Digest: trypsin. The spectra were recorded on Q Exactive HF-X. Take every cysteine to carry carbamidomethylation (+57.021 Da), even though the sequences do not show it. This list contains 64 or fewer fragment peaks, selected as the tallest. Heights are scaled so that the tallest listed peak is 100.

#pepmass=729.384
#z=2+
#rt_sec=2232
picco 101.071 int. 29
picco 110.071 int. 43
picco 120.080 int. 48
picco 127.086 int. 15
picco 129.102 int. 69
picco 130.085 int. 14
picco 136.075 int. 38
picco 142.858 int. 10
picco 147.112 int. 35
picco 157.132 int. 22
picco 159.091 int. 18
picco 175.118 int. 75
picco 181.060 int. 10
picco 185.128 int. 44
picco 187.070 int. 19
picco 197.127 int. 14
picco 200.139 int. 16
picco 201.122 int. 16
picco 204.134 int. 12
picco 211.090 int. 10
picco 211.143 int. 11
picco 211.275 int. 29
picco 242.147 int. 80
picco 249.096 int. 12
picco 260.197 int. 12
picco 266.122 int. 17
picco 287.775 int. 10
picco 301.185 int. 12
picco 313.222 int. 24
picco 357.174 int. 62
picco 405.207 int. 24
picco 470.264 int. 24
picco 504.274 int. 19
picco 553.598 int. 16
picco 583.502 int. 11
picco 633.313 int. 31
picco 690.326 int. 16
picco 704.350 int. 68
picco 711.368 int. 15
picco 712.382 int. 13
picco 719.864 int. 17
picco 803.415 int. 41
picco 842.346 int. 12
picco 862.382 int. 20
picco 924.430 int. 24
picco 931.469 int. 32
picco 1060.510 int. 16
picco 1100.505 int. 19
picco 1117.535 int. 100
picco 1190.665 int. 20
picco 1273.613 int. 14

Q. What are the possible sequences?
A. LAGVGEQVAEVTER, 99%

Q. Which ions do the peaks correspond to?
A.
1117.535,y10
242.147,b3
175.118,y1
704.350,y6
357.174,internal-EQV
185.128,b2
803.415,y7
931.469,y8
633.313,y5
101.071,imm Q
405.207,y3
157.132,a2
1100.505,y10-17
187.070,internal-GE
504.274,y4
201.122,internal-VT
1060.510,y9
1273.613,y12

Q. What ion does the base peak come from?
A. The identity of the m/z 1117.535 peak is y10: the last 10 residues (GEQVAEVTER), charge 1+.

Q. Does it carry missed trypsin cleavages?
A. The peptide contains none.